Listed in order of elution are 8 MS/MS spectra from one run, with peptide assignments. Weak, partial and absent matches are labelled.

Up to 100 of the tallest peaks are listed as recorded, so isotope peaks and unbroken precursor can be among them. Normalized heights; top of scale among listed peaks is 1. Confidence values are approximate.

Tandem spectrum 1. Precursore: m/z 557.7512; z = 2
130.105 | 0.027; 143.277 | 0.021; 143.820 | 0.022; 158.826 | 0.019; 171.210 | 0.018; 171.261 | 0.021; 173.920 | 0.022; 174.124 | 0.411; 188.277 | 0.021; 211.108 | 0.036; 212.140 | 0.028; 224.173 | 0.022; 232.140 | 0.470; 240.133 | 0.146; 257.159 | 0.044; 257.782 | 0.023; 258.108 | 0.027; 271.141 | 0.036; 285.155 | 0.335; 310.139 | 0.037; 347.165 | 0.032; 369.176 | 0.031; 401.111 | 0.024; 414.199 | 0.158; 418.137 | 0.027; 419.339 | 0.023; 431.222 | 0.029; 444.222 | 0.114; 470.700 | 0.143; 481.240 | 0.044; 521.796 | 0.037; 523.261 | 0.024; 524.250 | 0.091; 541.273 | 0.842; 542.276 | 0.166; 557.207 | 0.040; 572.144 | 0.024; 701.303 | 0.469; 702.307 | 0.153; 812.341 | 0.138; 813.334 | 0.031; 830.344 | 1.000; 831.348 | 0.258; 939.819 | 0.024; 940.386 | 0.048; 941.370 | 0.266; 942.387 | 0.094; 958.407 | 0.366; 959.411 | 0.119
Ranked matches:
  (cam)-VQEC(cam)PPDGR: probable, 90%
Labelled peaks: 232.140 is y(2) | 257.159 is a(2) | 258.108 is int. QE | 271.141 is y(5)++ | 285.155 is b(2) | 310.139 is int. PPD | 347.165 is y(3) | 414.199 is b(3) | 418.137 is int. QEC(cam) | 444.222 is y(4) | 470.700 is y(8)-H2O++ | 523.261 is y(5)-H2O | 524.250 is y(5)-NH3 | 541.273 is y(5) | 542.276 is y(5) M+1 | 701.303 is y(6) | 702.307 is y(6) M+1 | 812.341 is y(7)-H2O | 830.344 is y(7) | 831.348 is y(7) M+1 | 940.386 is b(8) | 941.370 is y(8)-NH3 | 958.407 is y(8) | 959.411 is y(8) M+1

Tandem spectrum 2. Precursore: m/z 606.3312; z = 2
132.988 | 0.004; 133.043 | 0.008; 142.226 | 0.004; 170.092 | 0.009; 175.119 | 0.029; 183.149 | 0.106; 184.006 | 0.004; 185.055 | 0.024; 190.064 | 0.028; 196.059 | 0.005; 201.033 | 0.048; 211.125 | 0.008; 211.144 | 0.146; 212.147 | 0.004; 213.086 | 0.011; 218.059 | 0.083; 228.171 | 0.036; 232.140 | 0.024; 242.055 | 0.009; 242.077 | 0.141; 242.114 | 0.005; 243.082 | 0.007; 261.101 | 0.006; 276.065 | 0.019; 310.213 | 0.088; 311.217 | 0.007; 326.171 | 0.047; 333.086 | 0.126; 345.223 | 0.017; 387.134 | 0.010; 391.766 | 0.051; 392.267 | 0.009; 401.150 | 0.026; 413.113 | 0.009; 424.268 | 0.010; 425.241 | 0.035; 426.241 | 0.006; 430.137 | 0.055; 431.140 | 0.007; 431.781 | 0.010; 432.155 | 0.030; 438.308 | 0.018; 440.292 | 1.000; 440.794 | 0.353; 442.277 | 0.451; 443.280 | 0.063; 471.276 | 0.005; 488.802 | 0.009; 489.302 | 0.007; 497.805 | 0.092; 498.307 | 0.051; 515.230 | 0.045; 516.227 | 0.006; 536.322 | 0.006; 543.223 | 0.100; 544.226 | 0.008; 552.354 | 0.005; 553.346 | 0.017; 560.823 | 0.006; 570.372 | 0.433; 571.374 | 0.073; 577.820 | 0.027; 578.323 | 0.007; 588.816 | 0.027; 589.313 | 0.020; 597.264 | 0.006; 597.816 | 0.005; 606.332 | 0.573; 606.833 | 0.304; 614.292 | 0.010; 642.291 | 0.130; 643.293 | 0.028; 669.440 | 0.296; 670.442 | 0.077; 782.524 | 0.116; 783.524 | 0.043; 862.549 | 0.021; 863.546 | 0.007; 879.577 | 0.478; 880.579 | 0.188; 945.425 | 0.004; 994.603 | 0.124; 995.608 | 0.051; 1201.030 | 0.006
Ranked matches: no confident match

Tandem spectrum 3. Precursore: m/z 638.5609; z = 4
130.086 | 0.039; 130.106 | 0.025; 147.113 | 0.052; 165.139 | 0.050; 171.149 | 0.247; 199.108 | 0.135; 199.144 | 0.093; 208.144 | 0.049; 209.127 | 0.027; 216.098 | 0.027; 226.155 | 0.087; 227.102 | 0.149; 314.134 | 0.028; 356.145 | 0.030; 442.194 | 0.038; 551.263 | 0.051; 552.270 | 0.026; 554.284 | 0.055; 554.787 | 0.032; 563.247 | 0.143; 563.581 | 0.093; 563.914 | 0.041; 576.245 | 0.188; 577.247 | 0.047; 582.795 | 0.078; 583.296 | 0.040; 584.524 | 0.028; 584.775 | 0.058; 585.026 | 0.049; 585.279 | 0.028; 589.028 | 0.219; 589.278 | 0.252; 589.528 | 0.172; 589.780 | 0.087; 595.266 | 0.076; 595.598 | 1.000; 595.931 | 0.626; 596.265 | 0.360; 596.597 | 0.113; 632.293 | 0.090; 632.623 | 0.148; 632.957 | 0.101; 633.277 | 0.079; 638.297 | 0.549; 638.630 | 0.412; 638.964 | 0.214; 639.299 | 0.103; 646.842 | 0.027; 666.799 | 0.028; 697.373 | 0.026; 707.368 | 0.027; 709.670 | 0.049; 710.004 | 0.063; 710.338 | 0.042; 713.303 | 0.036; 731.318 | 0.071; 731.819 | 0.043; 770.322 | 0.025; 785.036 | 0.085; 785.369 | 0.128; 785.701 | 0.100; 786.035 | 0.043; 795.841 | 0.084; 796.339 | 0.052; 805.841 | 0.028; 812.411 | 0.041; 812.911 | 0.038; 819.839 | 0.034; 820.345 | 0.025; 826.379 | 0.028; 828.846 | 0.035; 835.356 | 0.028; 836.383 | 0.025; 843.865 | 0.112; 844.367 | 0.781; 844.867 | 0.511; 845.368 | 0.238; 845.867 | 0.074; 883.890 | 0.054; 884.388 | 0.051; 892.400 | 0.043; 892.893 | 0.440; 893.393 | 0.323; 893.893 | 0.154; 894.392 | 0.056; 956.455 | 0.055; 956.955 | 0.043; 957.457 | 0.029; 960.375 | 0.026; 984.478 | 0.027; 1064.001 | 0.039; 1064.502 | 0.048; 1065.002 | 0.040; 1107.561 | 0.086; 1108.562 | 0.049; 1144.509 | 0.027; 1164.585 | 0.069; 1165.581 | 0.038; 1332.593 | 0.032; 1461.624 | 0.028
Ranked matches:
  VVPESQC(cam)QTETK(cam)PLAIHPC(cam)GDK: uncertain, 50%
  VVPESQC(cam)QTETKPLAIH(cam)PC(cam)GDK: outside chance, 20%
The peaks do not settle the modification site.
Labelled peaks (best match): 130.086 is y(1)-NH3 | 147.113 is y(1) | 171.149 is a(2) | 199.144 is b(2) | 554.284 is y(10)++ | 554.787 is y(10)++ M+1 | 576.245 is y(5) | 577.247 is y(5) M+1 | 589.028 is y(20)++++ | 589.278 is y(20)++++ M+1 | 589.528 is y(20)++++ M+2 | 589.780 is y(20)++++ M+3 | 646.842 is y(11)++ | 697.373 is y(12)++ | 709.670 is y(18)+++ | 710.004 is y(18)+++ M+1 | 710.338 is y(18)+++ M+2 | 713.303 is y(6) | 785.036 is y(20)+++ | 785.369 is y(20)+++ M+1 | 785.701 is y(20)+++ M+2 | 786.035 is y(20)+++ M+3 | 812.411 is y(14)++ | 812.911 is y(14)++ M+1 | 826.379 is y(7) | 956.455 is y(16)++ | 956.955 is y(16)++ M+1 | 957.457 is y(16)++ M+2 | 1064.001 is y(18)++ | 1064.502 is y(18)++ M+1 | 1065.002 is y(18)++ M+2 | 1107.561 is y(10) | 1108.562 is y(10) M+1

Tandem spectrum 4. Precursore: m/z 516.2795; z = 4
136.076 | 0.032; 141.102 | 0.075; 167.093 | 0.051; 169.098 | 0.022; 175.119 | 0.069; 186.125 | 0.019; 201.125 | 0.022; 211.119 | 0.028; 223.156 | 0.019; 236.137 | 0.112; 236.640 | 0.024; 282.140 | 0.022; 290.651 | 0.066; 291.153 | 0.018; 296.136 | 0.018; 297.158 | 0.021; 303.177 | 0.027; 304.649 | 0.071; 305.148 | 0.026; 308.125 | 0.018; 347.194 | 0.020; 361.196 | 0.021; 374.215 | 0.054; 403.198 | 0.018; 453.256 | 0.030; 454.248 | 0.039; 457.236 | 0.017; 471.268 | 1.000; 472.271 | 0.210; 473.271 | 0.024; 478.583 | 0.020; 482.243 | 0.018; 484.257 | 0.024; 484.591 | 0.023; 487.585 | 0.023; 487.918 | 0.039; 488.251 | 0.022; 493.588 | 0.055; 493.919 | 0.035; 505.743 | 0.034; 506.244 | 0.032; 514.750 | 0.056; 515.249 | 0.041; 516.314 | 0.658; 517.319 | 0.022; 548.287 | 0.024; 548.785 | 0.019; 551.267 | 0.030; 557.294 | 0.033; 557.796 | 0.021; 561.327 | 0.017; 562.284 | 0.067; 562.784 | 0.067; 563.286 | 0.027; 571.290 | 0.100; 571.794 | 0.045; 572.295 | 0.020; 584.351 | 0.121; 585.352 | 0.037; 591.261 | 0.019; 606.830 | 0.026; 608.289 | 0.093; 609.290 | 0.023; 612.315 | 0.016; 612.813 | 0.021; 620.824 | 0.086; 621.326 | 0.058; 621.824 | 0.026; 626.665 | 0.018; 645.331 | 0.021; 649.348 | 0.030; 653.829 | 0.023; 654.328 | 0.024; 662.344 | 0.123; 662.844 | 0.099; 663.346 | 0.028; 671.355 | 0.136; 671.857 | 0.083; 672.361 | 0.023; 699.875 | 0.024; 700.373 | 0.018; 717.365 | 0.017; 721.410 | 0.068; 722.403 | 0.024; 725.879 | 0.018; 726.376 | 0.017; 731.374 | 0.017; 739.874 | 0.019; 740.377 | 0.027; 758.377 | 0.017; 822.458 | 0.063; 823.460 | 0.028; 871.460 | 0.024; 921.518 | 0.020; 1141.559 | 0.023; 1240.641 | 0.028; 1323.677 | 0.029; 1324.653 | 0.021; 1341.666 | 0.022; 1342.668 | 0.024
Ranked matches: none found

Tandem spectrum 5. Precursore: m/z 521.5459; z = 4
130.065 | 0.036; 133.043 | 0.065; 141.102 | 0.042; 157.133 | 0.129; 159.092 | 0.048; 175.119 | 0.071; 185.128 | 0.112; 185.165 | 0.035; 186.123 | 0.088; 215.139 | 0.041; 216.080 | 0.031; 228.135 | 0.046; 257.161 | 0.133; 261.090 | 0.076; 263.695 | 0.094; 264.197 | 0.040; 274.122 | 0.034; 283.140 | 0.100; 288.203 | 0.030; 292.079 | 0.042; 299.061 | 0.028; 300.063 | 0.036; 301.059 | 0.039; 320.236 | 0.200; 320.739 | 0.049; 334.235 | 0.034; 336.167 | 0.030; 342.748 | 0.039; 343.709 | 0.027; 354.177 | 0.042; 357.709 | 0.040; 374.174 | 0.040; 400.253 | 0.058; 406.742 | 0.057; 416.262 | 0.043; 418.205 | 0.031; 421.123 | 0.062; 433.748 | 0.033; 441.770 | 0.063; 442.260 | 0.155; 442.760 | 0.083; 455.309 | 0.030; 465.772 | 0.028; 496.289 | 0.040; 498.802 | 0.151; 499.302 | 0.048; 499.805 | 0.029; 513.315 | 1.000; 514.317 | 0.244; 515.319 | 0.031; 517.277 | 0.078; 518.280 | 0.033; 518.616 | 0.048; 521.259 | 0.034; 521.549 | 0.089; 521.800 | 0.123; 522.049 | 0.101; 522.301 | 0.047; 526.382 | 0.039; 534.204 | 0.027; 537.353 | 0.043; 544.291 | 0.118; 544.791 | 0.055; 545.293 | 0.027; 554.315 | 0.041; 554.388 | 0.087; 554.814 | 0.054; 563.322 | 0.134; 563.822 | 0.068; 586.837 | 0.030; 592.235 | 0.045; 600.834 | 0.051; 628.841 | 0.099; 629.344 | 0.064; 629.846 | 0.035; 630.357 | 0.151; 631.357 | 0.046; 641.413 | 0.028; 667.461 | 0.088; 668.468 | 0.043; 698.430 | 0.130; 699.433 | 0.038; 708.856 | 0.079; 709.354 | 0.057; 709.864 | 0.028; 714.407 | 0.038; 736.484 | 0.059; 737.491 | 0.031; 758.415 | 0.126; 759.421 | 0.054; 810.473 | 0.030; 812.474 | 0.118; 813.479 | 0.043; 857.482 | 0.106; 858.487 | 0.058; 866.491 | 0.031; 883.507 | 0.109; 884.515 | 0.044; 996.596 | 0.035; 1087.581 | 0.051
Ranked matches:
  (cam)-KRLVLC(cam)MELANGKPQIR: favoured, 65%
  K(cam)RLVLC(cam)MELANGKPQIR: outside chance, 20%
The peaks do not settle the modification site.
Labelled peaks (best match): 133.043 is C(cam) immonium | 157.133 is int. LA-CO | 175.119 is y(1) | 185.128 is int. LA | 186.123 is b(1) | 257.161 is y(4)++ | 261.090 is int. ME | 274.122 is int. LC(cam) | 288.203 is y(2) | 292.079 is int. C(cam)M | 334.235 is b(5)++ | 374.174 is int. MEL | 406.742 is y(7)++ | 416.262 is y(3) | 421.123 is int. C(cam)ME | 433.748 is y(8)-NH3++ | 442.260 is y(8)++ | 442.760 is y(8)++ M+1 | 455.309 is b(3) | 496.289 is y(4)-NH3 | 498.802 is y(9)++ | 499.302 is y(9)++ M+1 | 499.805 is y(9)++ M+2 | 513.315 is y(4) | 514.317 is y(4) M+1 | 515.319 is y(4) M+2 | 521.549 is prec++++ | 521.800 is prec++++ M+1 | 522.049 is prec++++ M+2 | 522.301 is prec++++ M+3 | 534.204 is int. LC(cam)ME | 537.353 is b(4)-NH3 | 544.291 is b(8)++ | 544.791 is b(8)++ M+1 | 545.293 is b(8)++ M+2 | 554.315 is y(10)-H2O++ | 554.814 is y(10)-NH3++ | 563.322 is y(10)++ | 563.822 is y(10)++ M+1 | 600.834 is b(9)++ | 628.841 is y(11)++ | 629.344 is y(11)++ M+1 | 629.846 is y(11)++ M+2 | 641.413 is y(5) | 667.461 is b(5) | 668.468 is b(5) M+1 | 698.430 is y(6) | 699.433 is y(6) M+1 | 708.856 is y(12)++ | 709.354 is y(12)++ M+1 | 810.473 is b(6)-NH3 | 812.474 is y(7) | 813.479 is y(7) M+1 | 866.491 is y(8)-NH3 | 883.507 is y(8) | 884.515 is y(8) M+1 | 996.596 is y(9) | 1087.581 is b(8)

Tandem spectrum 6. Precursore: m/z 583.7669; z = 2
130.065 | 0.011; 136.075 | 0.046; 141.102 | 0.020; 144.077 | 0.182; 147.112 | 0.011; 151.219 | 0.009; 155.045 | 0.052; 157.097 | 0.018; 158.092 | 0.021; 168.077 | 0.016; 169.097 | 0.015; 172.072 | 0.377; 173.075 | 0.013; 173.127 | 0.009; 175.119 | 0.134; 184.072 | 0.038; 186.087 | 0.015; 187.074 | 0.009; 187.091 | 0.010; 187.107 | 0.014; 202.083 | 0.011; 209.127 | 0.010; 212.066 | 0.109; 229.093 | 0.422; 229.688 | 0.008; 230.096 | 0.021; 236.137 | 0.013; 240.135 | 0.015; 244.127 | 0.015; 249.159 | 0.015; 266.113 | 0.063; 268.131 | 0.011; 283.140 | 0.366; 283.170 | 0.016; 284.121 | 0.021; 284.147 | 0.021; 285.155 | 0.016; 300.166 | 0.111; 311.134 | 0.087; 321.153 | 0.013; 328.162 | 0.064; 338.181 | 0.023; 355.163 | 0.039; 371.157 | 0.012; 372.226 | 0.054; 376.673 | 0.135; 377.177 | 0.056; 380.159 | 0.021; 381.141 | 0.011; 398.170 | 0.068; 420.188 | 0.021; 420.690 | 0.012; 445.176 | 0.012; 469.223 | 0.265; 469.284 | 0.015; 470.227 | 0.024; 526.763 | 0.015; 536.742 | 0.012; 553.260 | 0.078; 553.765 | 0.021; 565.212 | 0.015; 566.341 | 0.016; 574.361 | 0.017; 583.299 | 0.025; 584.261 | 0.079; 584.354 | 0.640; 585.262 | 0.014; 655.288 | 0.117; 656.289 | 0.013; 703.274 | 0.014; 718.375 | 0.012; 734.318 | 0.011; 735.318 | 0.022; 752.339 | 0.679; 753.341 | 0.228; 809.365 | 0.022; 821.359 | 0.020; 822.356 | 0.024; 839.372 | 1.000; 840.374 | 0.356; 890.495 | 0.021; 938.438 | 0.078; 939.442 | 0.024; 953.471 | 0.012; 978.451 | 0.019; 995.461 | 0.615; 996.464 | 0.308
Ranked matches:
  (carb)-QGVSPADMYR: favoured, 75%
Labelled peaks: 136.075 is Y immonium | 141.102 is int. PA-CO | 144.077 is a(1) | 157.097 is int. GV | 158.092 is y(1)-NH3 | 169.097 is int. PA | 172.072 is b(1) | 173.075 is b(1) M+1 | 175.119 is y(1) | 187.107 is int. VS | 212.066 is b(2)-NH3 | 229.093 is b(2) | 230.096 is b(2) M+1 | 244.127 is int. GVS | 300.166 is a(3) | 311.134 is b(3)-NH3 | 321.153 is y(2)-NH3 | 328.162 is b(3) | 338.181 is y(2) | 371.157 is int. SPAD | 376.673 is y(6)++ | 377.177 is y(6)++ M+1 | 398.170 is b(4)-NH3 | 420.188 is y(7)++ | 420.690 is y(7)++ M+1 | 469.223 is y(3) | 470.227 is y(3) M+1 | 655.288 is y(5) | 656.289 is y(5) M+1 | 735.318 is y(6)-NH3 | 752.339 is y(6) | 753.341 is y(6) M+1 | 821.359 is y(7)-H2O | 839.372 is y(7) | 840.374 is y(7) M+1 | 938.438 is y(8) | 939.442 is y(8) M+1 | 995.461 is y(9) | 996.464 is y(9) M+1

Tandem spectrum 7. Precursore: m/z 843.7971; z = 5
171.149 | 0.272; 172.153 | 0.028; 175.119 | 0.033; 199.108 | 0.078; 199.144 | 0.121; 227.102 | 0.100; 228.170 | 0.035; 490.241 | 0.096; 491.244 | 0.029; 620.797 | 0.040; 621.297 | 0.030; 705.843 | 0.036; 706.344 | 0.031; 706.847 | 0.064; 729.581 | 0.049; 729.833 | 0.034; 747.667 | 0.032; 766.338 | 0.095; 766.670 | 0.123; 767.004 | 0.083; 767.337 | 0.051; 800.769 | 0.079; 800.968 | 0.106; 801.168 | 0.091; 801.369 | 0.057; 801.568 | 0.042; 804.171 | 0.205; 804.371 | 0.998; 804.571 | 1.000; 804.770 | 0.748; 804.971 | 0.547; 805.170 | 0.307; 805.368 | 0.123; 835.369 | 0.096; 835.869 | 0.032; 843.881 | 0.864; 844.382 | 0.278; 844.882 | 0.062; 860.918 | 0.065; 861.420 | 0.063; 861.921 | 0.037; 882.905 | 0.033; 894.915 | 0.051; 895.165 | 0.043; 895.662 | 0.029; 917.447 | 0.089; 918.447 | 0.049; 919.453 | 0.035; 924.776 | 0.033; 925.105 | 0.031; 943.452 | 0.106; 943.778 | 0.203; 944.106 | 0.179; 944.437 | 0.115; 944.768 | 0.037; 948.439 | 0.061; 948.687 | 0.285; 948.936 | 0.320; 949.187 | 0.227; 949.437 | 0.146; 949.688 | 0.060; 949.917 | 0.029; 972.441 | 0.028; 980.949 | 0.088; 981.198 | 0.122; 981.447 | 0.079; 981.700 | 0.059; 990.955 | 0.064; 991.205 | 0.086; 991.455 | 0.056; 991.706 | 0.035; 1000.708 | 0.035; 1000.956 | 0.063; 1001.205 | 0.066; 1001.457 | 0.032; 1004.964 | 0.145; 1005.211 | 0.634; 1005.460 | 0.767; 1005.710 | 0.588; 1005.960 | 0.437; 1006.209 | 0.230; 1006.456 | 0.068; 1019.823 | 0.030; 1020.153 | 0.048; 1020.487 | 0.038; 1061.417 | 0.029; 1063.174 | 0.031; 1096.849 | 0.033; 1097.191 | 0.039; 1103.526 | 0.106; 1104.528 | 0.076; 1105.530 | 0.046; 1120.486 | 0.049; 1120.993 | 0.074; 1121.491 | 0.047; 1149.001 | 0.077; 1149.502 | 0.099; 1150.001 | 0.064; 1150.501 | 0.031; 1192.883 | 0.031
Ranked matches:
  VVPESQC(cam)QTETKPLAIHPC(cam)GDK(cam)NC(cam)PAHWLAQDWER: outside chance, 15%
  VVPESQC(cam)QTETKPLAIH(cam)PC(cam)GDKNC(cam)PAHWLAQDWER: outside chance, 10%
  VVPESQC(cam)QTETKPLAIHPC(cam)GD(cam)KNC(cam)PAHWLAQDWER: outside chance, 5%
The peaks do not settle the modification site.
Labelled peaks (best match): 171.149 is a(2) | 172.153 is a(2) M+1 | 175.119 is y(1) | 199.144 is b(2) | 490.241 is y(3) | 491.244 is y(3) M+1 | 620.797 is y(9)++ | 621.297 is y(9)++ M+1 | 766.338 is y(18)+++ | 766.670 is y(18)+++ M+1 | 767.004 is y(18)+++ M+2 | 767.337 is y(18)+++ M+3 | 804.171 is y(33)^5 | 804.371 is y(6) | 917.447 is y(7) | 918.447 is y(7) M+1 | 919.453 is y(7) M+2 | 1019.823 is y(25)+++ | 1020.153 is y(25)+++ M+1 | 1020.487 is y(25)+++ M+2 | 1103.526 is y(8) | 1104.528 is y(8) M+1 | 1105.530 is y(8) M+2 | 1149.001 is y(18)++ | 1149.502 is y(18)++ M+1 | 1150.001 is y(18)++ M+2 | 1150.501 is y(18)++ M+3

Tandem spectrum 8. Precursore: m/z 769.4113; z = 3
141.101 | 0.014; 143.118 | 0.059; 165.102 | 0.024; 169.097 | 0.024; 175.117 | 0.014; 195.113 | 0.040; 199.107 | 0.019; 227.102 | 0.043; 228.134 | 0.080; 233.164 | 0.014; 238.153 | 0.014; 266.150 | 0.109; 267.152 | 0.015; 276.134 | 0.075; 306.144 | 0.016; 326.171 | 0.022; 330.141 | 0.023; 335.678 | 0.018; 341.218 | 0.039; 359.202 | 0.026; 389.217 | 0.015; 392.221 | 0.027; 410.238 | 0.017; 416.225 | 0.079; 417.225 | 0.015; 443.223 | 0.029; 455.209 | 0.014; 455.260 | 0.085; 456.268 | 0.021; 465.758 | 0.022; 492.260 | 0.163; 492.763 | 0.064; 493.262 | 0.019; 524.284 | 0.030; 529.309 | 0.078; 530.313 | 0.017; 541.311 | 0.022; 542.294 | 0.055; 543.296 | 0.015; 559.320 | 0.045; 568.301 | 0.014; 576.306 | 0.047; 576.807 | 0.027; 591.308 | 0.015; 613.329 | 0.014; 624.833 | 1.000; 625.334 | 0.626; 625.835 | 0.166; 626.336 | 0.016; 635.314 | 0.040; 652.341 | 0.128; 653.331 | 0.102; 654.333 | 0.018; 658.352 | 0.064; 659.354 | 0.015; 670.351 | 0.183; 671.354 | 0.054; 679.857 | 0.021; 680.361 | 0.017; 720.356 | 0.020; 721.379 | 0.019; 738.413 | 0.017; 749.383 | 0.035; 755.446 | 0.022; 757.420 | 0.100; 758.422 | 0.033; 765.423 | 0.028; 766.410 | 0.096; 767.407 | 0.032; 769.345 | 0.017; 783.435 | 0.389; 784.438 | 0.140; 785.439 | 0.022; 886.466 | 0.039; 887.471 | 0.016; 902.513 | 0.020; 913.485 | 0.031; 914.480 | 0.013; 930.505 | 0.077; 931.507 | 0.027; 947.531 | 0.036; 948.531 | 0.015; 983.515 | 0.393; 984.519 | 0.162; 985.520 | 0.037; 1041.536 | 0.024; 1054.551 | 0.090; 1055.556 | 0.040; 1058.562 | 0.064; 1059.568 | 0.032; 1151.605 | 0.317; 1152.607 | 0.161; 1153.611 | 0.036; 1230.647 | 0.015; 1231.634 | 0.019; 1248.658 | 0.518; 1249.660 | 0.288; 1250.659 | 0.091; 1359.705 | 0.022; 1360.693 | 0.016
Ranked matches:
  (cam)-LGLNSQLFQPPAPEVELGPSR: uncertain, 60%
Labelled peaks: 141.101 is int. PA-CO | 143.118 is a(1) | 169.097 is int. PA | 175.117 is y(1) | 195.113 is int. PP | 199.107 is int. PE-CO | 227.102 is int. PE | 228.134 is b(2) | 266.150 is int. PPA | 267.152 is int. PPA M+1 | 276.134 is int. FQ | 326.171 is int. PEV | 330.141 is int. NSQ | 341.218 is b(3) | 359.202 is y(3) | 389.217 is int. QLF | 416.225 is y(4) | 417.225 is y(4) M+1 | 443.223 is int. LNSQ | 455.260 is b(4) | 456.268 is b(4) M+1 | 492.260 is y(9)++ | 492.763 is y(9)++ M+1 | 493.262 is y(9)++ M+2 | 524.284 is b(5)-H2O | 529.309 is y(5) | 530.313 is y(5) M+1 | 542.294 is b(5) | 543.296 is b(5) M+1 | 568.301 is int. PEVEL | 576.306 is y(11)++ | 576.807 is y(11)++ M+1 | 624.833 is y(12)++ | 625.334 is y(12)++ M+1 | 625.835 is y(12)++ M+2 | 626.336 is y(12)++ M+3 | 652.341 is b(6)-H2O | 653.331 is b(6)-NH3 | 654.333 is b(6)-NH3 M+1 | 658.352 is y(6) | 659.354 is y(6) M+1 | 670.351 is b(6) | 671.354 is b(6) M+1 | 679.857 is y(13)-H2O++ | 680.361 is y(13)-H2O++ M+1 | 755.446 is a(7) | 757.420 is y(7) | 758.422 is y(7) M+1 | 765.423 is b(7)-H2O | 766.410 is b(7)-NH3 | 767.407 is b(7)-NH3 M+1 | 783.435 is b(7) | 784.438 is b(7) M+1 | 785.439 is b(7) M+2 | 886.466 is y(8) | 887.471 is y(8) M+1 | 902.513 is a(8) | 913.485 is b(8)-NH3 | 914.480 is b(8)-NH3 M+1 | 930.505 is b(8) | 931.507 is b(8) M+1 | 983.515 is y(9) | 984.519 is y(9) M+1 | 985.520 is y(9) M+2 | 1041.536 is b(9)-NH3 | 1054.551 is y(10) | 1055.556 is y(10) M+1 | 1058.562 is b(9) | 1059.568 is b(9) M+1 | 1151.605 is y(11) | 1152.607 is y(11) M+1 | 1153.611 is prec++ | 1230.647 is y(12)-H2O | 1231.634 is y(12)-NH3 | 1248.658 is y(12) | 1249.660 is y(12) M+1 | 1250.659 is y(12) M+2

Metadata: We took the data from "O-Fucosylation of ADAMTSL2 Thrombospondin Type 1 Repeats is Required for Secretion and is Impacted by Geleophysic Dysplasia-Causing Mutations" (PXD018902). The material is from Mus musculus. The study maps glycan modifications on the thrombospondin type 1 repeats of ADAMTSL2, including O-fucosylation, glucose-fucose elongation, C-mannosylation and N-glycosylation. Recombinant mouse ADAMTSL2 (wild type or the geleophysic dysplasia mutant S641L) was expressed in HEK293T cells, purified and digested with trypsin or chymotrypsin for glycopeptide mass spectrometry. Experimental condition: strain: HEK293T (expression host); material: purified recombinant ADAMTSL2-Myc-6xHis protein. The digestion used trypsin. Which instrument and fragmentation? Q Exactive and HCD.